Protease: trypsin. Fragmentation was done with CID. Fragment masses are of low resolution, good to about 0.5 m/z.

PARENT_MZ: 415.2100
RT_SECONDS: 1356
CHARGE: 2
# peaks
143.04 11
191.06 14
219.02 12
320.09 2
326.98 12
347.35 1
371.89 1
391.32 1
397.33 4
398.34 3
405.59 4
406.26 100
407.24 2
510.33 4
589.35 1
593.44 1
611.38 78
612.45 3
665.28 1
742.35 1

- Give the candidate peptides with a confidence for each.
  SMTYTVK, 0.95

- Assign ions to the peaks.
  a(2) = 191.06; b(2) = 219.02; b(3) = 320.09; prec-H2O++ = 406.26; y(4) = 510.33; y(5) = 611.38; y(5) isotope = 612.45; b(6)-H2O = 665.28

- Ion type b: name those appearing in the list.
  b2 and b3.